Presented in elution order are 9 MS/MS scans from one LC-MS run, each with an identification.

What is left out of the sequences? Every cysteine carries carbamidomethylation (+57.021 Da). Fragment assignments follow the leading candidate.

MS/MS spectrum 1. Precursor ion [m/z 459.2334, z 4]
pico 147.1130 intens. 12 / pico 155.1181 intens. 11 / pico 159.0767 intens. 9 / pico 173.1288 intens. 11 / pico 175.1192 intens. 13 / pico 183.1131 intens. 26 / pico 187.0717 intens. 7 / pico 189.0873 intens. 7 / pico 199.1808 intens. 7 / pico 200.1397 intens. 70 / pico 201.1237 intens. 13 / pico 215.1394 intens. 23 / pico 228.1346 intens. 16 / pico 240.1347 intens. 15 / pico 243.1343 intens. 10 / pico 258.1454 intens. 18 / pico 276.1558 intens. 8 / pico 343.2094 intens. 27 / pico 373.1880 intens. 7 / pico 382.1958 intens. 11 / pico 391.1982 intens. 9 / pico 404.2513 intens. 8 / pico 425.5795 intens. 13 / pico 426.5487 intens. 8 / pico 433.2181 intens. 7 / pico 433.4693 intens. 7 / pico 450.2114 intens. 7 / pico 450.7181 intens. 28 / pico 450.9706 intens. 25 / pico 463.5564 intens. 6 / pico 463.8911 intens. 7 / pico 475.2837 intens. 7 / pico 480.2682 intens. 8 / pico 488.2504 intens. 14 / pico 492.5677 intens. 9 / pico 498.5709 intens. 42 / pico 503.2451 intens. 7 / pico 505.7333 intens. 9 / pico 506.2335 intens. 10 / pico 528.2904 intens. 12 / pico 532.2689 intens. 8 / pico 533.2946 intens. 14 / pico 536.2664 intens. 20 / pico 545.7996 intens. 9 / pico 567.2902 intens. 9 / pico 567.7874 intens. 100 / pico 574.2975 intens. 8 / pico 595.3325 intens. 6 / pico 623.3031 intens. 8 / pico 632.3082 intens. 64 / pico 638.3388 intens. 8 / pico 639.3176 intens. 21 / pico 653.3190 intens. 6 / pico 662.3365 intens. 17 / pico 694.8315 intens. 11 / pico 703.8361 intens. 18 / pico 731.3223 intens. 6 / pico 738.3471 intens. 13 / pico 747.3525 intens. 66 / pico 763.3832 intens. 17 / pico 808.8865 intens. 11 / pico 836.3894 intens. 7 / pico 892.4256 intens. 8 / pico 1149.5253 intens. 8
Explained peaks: 147.1130 (y1+ +K) | 276.1558 (y2+ +E) | 404.2513 (y3+ +K) | 533.2946 (y4+ +E) | 662.3365 (y5+ +E) | 763.3832 (y6+ +T) | 382.1958 (y6++) | 892.4256 (y7+ +E) | 1149.5253 (y9+ +EQ) | 639.3176 (y10++ +K) | 426.5487 (y10+++) | 703.8361 (y11++ +E) | 747.3525 (y12++ +S) | 498.5709 (y12+++) | 228.1346 (b2+ +NL) | 536.2664 (b9++) | 258.1454 (y2-H2O+) | 373.1880 (y6-H2O++) | 694.8315 (y11-H2O++) | 738.3471 (y12-H2O++) | 200.1397 (a2+) | 173.1288 (internal-LS-CO) | 183.1131 (internal-LS-H2O) | 201.1237 (internal-LS)
Match: NLLSEKEQETEEKEK - confident, 99%
Probable second peptide in the scan: KFDPMGQQTCSAHPAR (4+), giving 175.1192 (y1+) | 343.2094 (y3+) | 391.1982 (b3+) | 480.2682 (y4+) | 488.2504 (b4+) | 638.3388 (y6+)

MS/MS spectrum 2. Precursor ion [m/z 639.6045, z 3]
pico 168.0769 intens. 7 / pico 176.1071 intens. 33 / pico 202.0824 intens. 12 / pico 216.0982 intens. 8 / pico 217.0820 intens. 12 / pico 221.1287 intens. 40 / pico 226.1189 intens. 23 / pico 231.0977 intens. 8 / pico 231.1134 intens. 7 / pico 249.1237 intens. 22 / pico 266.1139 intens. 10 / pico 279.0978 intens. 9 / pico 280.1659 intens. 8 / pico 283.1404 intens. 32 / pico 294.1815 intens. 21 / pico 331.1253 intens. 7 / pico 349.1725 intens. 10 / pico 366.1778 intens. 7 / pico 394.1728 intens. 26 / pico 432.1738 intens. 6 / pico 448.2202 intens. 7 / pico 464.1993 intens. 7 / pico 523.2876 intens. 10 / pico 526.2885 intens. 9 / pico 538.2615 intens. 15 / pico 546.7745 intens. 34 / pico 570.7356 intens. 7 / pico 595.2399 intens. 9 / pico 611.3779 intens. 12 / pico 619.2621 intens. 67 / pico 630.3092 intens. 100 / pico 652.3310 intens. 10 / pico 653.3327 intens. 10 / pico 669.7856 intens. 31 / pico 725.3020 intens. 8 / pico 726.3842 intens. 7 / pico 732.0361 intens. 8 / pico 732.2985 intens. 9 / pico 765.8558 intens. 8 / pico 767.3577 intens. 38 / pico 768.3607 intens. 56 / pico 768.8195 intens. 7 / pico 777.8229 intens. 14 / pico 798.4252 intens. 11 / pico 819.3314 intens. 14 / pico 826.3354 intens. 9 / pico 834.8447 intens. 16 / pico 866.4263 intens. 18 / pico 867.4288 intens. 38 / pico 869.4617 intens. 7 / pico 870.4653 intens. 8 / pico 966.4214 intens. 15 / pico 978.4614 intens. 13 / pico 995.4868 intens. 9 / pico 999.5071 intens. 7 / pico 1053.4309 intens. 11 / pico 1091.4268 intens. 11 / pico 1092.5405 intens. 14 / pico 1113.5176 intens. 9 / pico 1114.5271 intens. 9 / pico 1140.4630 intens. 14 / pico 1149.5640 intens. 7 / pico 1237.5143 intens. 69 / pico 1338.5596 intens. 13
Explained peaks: 349.1725 (y3+ +SDK) | 464.1993 (y4+ +D) | 595.2399 (y5+ +M) | 732.2985 (y6+ +H) | 819.3314 (y7+ +S) | 1053.4309 (y9+ +SF) | 1140.4630 (y10+ +S) | 570.7356 (y10++) | 1237.5143 (y11+ +P) | 619.2621 (y11++) | 1338.5596 (y12+ +T) | 669.7856 (y12++) | 777.8229 (y14++ +SE) | 834.8447 (y15++ +N) | 249.1237 (b2+ +FT) | 725.3020 (y13-H2O++) | 768.8195 (y14-H2O++) | 826.3354 (y15-NH3++) | 231.1134 (b2-H2O+) | 221.1287 (a2+) | 331.1253 (internal-NSE) | 432.1738 (internal-TNSE)
Match: FTNSETPSSFSHMDSDK - confident, 99%

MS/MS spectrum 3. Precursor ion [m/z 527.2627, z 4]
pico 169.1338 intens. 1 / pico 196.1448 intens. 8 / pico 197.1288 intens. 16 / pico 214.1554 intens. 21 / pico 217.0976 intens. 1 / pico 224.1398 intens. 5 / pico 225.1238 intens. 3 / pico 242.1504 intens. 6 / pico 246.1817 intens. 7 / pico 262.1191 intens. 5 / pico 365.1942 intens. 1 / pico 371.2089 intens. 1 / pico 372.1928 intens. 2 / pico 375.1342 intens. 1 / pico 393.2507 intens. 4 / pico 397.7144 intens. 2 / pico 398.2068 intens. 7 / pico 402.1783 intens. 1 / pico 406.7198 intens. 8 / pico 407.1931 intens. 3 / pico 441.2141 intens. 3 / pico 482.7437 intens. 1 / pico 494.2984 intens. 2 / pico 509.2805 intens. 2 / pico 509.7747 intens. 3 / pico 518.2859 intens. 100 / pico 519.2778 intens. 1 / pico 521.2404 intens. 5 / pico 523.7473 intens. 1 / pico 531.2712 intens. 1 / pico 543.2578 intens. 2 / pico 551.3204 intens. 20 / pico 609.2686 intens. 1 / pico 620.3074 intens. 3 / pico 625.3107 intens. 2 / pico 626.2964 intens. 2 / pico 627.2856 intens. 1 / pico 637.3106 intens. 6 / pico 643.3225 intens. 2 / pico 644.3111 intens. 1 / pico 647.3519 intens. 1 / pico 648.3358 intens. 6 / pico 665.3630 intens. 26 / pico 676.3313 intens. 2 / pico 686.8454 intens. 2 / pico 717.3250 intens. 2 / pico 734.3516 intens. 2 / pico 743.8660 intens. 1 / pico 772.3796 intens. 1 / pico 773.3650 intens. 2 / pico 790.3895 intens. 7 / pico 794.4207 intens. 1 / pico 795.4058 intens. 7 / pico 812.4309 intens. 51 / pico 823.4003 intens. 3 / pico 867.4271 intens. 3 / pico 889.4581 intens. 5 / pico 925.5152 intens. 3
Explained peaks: 246.1817 (y2+ +VK) | 521.2404 (y4+ +CD) | 620.3074 (y5+ +V) | 734.3516 (y6+ +N) | 365.1942 (b3+ +LNH) | 867.4271 (b7+) | 482.7437 (b8++ +P) | 531.2712 (b9++ +P) | 637.3106 (b11++ +PD) | 686.8454 (b12++ +V) | 743.8660 (b13++ +N) | 717.3250 (y6-NH3+)
Match: LNHAFFHPPPDVNVCDVK - fairly confident, 90%
Probable second peptide in the scan: QIFNGTFVK (2+), giving 242.1504 (b2+) | 393.2507 (y3+) | 494.2984 (y4+) | 551.3204 (y5+) | 665.3630 (y6+) | 812.4309 (y7+) | 925.5152 (y8+)

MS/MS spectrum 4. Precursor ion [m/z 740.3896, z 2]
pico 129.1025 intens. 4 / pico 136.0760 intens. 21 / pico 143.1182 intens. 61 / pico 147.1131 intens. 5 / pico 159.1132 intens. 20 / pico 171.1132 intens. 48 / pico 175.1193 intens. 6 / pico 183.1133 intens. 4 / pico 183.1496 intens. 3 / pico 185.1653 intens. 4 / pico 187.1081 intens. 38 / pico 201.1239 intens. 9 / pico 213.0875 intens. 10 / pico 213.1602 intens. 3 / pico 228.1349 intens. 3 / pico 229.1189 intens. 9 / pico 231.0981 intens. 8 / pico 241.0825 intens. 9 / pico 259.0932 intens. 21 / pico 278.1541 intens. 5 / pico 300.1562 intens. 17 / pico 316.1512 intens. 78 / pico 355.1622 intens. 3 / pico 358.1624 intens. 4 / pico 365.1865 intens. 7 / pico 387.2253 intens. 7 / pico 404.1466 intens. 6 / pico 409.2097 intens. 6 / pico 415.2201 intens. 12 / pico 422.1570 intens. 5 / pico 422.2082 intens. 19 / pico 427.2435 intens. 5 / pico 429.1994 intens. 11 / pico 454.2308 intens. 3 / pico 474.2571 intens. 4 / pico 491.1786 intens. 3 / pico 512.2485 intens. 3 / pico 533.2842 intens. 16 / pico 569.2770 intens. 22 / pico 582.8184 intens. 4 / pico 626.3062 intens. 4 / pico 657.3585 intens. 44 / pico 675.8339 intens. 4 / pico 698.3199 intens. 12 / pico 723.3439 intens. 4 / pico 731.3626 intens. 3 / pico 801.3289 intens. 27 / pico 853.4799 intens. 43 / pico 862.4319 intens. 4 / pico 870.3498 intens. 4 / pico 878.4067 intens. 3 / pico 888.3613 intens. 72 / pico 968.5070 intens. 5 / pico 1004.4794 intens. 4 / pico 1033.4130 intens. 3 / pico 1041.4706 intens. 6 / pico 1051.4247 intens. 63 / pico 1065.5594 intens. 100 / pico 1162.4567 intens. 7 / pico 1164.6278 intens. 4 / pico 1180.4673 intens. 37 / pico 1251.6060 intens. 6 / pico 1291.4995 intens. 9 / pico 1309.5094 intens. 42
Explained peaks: 147.1131 (y1+ +K) | 657.3585 (y7+) | 853.4799 (y9+ +PV) | 427.2435 (y9++) | 968.5070 (y10+ +D) | 1065.5594 (y11+ +P) | 533.2842 (y11++) | 1164.6278 (y12+ +V) | 582.8184 (y12++) | 187.1081 (b2+ +SV) | 316.1512 (b3+ +E) | 415.2201 (b4+ +V) | 129.1025 (y1-H2O+) | 159.1132 (a2+) | 387.2253 (a4+) | 355.1622 (internal-PAGE) | 409.2097 (internal-VPDP) | 454.2308 (internal-PAGEV)
Match: SVEVPDPVPAGEVGK - confident, 99%

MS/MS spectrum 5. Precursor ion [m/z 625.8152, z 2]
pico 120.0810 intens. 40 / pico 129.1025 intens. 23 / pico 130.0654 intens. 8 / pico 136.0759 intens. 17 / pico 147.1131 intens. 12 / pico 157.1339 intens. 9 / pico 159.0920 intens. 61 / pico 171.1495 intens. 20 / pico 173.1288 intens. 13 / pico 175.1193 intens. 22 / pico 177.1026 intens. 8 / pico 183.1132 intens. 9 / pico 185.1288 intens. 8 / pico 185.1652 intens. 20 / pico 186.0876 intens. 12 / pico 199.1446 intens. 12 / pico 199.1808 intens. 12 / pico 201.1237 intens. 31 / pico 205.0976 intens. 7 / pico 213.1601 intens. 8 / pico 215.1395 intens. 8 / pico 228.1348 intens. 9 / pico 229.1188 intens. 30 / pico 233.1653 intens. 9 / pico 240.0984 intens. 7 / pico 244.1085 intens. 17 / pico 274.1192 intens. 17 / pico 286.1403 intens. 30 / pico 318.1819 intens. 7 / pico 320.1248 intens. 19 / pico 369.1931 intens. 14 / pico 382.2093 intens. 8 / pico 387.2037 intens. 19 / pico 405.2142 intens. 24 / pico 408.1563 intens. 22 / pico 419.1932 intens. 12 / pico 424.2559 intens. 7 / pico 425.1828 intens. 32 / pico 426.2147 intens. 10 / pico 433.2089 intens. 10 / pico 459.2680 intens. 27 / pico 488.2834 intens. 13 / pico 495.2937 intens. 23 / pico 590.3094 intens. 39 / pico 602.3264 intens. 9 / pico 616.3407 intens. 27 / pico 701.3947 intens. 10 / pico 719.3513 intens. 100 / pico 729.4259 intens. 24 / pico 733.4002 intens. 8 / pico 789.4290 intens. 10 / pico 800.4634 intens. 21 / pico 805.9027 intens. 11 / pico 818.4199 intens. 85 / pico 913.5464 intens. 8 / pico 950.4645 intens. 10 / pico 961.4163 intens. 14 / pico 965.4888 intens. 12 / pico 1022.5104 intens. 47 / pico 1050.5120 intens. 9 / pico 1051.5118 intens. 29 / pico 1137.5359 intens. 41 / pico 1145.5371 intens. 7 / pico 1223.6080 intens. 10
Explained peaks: 175.1193 (y1+ +R) | 459.2680 (y4+ +GNI) | 590.3094 (y5+ +M) | 719.3513 (y6+ +E) | 818.4199 (y7+ +V) | 965.4888 (y8+ +F) | 1022.5104 (y9+ +G) | 1137.5359 (y10+ +D) | 229.1188 (b2+ +ID) | 286.1403 (b3+ +G) | 433.2089 (b4+ +F) | 201.1237 (a2+) | 405.2142 (a4+) | 177.1026 (internal-GF-CO) | 205.0976 (internal-GF) | 228.1348 (internal-NI) | 320.1248 (internal-DGF) | 419.1932 (internal-DGFV) | 120.0810 (Imm-F)
Match: IDGFVEMGNIR - confident, 99%

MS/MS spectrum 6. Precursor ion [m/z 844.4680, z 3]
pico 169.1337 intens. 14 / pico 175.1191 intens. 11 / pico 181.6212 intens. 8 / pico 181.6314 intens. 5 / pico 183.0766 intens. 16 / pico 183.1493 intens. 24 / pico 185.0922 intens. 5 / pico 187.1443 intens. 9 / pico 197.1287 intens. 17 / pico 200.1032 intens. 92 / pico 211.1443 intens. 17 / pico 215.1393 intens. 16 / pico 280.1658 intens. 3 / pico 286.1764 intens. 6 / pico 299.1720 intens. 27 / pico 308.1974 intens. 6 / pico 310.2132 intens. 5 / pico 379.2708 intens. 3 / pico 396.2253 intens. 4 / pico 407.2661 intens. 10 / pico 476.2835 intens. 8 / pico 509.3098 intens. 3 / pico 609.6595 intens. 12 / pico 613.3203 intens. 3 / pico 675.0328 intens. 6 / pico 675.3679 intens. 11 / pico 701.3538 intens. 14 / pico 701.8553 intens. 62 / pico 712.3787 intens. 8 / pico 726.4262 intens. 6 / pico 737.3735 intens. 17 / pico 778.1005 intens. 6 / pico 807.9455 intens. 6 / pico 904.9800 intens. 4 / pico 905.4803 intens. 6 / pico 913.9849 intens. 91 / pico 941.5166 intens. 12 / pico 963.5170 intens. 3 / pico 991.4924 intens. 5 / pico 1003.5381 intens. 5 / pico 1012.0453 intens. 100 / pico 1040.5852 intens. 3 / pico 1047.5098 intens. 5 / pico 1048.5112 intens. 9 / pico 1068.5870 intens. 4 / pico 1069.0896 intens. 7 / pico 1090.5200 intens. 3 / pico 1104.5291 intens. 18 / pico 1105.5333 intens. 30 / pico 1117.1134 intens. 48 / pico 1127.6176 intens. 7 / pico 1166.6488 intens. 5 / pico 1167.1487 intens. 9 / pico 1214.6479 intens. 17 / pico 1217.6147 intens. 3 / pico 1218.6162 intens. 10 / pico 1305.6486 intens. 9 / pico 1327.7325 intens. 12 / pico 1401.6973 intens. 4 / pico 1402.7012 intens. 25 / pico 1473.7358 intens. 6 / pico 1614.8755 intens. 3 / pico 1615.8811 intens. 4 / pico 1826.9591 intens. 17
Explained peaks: 175.1191 (y1+ +R) | 476.2835 (y4+ +STL) | 726.4262 (y6+ +HL) | 941.5166 (y8+ +SQ) | 1040.5852 (y9+ +V) | 1127.6176 (y10+ +S) | 1214.6479 (y11+ +S) | 1327.7325 (y12+ +L) | 1614.8755 (y15+ +SSI) | 807.9455 (y15++) | 1826.9591 (y17+ +PD) | 913.9849 (y17++) | 963.5170 (y18++ +V) | 1012.0453 (y19++ +P) | 1068.5870 (y20++ +I) | 1117.1134 (y21++ +P) | 1166.6488 (y22++ +V) | 778.1005 (y22+++) | 200.1032 (b2+ +AQ) | 299.1720 (b3+ +V) | 396.2253 (b4+ +P) | 509.3098 (b5+ +I) | 904.9800 (y17-H2O++) | 1003.5381 (y19-NH3++) | 183.0766 (b2-NH3+) | 169.1337 (internal-VP-CO) | 183.1493 (internal-PI-CO) | 187.1443 (internal-TL-CO) | 197.1287 (internal-VP) | 211.1443 (internal-PI) | 215.1393 (internal-TL) | 308.1974 (internal-PIP) | 310.2132 (internal-VPI) | 407.2661 (internal-VPIP) | 613.3203 (internal-PDSSIL) | 905.4803 (y17-H2O++ M+1) | 1069.0896 (y20++ M+1) | 1167.1487 (y22++ M+1) | 1615.8811 (y15+ M+1)
Match: AQVPIPVPDSSILSSVSQHLSTLR - confident, 99%

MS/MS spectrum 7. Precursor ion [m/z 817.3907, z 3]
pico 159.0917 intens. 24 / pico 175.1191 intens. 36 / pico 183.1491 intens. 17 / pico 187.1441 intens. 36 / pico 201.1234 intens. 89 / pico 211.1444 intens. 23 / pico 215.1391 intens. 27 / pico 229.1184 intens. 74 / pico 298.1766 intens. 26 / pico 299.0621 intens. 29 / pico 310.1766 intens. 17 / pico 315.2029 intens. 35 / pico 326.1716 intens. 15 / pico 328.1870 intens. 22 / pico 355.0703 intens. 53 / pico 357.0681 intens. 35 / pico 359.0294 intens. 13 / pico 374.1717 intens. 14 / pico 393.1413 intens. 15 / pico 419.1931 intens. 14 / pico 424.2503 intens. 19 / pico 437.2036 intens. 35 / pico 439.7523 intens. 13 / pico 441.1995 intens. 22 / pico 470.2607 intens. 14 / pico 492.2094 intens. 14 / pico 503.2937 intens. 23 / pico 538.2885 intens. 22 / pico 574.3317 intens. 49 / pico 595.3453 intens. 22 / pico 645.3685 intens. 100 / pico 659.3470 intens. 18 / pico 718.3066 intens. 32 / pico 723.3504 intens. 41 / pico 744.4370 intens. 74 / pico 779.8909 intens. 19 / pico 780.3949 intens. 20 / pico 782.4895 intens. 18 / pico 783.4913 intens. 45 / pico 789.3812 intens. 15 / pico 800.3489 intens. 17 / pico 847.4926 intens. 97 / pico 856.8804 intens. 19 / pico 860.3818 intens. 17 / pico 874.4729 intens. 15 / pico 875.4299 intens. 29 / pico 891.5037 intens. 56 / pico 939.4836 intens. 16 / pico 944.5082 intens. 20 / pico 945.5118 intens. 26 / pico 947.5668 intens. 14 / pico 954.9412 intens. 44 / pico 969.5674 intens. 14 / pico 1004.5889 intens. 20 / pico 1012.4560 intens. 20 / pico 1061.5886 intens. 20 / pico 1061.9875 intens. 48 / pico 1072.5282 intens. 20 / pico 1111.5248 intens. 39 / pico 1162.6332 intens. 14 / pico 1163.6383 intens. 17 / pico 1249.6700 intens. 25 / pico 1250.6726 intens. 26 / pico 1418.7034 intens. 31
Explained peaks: 315.2029 (y3+ +PAK) | 659.3470 (y6+ +WGT) | 875.4299 (y8+ +TD) | 856.8804 (y14++) | 954.9412 (y16++ +PV) | 1012.4560 (y17++ +D) | 1061.9875 (y18++ +V) | 1111.5248 (y19++ +V) | 229.1184 (b2+ +DI) | 328.1870 (b3+ +V) | 298.1766 (y3-NH3+) | 310.1766 (b3-H2O+) | 201.1234 (a2+) | 159.0917 (Imm-W)
Match: DIVVDPVHGFM(+15.99)YWTDWGTPAK - fairly confident, 90%
Probable second peptide in the scan: ATPLSPTVTLSMSTDVPLVVEYK (3+), giving 470.2607 (b5+) | 538.2885 (y4+) | 847.4926 (y7+) | 1061.5886 (y9+) | 1162.6332 (y10+) | 1249.6700 (y11+)

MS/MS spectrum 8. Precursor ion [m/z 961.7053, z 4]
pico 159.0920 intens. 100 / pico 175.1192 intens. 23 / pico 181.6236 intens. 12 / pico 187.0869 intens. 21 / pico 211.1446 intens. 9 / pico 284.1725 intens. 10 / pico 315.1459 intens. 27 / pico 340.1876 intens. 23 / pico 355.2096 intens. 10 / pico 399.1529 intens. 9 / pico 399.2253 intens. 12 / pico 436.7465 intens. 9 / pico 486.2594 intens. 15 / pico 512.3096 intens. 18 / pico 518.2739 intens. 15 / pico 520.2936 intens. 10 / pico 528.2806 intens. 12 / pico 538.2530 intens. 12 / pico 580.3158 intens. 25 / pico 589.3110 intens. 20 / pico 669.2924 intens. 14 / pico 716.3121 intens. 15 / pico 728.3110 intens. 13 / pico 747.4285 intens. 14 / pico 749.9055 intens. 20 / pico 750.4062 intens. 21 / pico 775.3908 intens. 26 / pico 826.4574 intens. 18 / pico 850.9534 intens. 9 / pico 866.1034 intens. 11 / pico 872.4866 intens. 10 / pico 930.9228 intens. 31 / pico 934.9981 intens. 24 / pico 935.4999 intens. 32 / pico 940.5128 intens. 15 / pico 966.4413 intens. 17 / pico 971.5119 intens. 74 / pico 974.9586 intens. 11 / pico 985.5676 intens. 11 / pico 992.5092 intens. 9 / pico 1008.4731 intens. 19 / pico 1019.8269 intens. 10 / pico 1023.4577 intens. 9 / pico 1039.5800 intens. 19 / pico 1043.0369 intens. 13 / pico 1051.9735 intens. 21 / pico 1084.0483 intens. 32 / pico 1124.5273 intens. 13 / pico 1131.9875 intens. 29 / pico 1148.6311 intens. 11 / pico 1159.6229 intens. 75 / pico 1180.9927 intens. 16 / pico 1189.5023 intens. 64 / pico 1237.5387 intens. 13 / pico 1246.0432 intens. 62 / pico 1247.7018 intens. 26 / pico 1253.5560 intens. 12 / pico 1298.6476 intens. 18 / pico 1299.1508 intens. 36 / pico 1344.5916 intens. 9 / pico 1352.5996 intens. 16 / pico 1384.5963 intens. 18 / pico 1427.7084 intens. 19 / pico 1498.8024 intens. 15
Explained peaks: 284.1725 (y2+ +HK) | 355.2096 (y3+ +A) | 518.2739 (y4+ +Y) | 589.3110 (y5+ +A) | 775.3908 (y6+ +W) | 971.5119 (y8+ +PV) | 486.2594 (y8++) | 1427.7084 (y13+) | 930.9228 (y17++) | 966.4413 (y18++ +A) | 1023.4577 (y19++ +N) | 1051.9735 (y20++ +G) | 1131.9875 (y21++ +C) | 1189.5023 (y22++ +D) | 1246.0432 (y23++ +I) | 1352.5996 (y25++ +NV) | 315.1459 (b3+ +GAW) | 1180.9927 (y22-NH3++) | 1237.5387 (y23-NH3++) | 211.1446 (internal-LP) | 399.2253 (internal-PSTL) | 512.3096 (internal-PSTLL) | 159.0920 (Imm-W)
Match: GAWPSTLLSVQNVIDCGNAGSCEGGNDLPVWAYAHK - fairly confident, 90%
Probable second peptide in the scan: GALEESEPPDVEMPLEPSDIATDLSLK (3+), giving 716.3121 (b7+) | 747.4285 (y7+) | 1159.6229 (y11+) | 1253.5560 (b12+) | 1384.5963 (b13+) | 1498.8024 (y14+)

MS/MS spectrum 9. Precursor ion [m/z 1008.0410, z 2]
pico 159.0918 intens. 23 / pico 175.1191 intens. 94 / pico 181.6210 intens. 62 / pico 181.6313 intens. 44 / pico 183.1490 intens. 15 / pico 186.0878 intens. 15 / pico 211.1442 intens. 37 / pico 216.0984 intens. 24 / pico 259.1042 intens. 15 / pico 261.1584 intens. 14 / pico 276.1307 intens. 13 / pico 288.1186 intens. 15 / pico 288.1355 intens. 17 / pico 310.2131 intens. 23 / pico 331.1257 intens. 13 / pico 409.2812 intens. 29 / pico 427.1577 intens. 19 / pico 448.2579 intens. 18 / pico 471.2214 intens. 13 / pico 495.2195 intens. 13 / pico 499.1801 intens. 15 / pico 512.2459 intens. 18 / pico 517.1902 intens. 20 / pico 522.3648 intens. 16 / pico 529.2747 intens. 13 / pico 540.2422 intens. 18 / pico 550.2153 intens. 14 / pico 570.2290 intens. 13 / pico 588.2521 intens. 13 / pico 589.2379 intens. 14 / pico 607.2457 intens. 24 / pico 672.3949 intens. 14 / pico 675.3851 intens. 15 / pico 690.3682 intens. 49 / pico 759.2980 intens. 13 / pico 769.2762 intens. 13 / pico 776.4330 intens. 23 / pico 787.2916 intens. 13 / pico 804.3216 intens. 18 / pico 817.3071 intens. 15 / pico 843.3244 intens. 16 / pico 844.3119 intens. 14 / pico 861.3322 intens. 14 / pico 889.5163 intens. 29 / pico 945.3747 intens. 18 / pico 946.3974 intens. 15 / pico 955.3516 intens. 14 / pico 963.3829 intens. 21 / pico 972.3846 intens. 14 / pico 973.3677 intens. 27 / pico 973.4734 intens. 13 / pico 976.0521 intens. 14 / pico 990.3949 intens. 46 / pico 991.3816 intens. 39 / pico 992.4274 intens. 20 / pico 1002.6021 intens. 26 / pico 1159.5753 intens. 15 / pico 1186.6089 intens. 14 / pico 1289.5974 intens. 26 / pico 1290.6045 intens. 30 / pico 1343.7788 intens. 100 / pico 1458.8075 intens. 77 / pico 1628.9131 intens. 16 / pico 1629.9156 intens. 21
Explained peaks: 448.2579 (y4+) | 675.3851 (y6+ +NL) | 776.4330 (y7+ +T) | 889.5163 (y8+ +L) | 1002.6021 (y9+ +L) | 1343.7788 (y12+ +PML) | 672.3949 (y12++) | 1458.8075 (y13+ +D) | 1628.9131 (y15+ +GI) | 259.1042 (b3+ +SNG) | 427.1577 (b5-NH3+) | 540.2422 (b6-NH3+) | 1629.9156 (y15+ M+1)
Match: SNGQGIDPMLLLTNLGMIK - confident, 99%

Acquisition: The sample was prepared from Cricetulus griseus. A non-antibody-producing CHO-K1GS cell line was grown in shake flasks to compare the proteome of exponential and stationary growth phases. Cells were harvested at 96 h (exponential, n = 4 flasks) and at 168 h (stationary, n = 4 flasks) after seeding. Protein digestion was performed with trypsin. Instrument: Orbitrap Eclipse; fragmentation: HCD.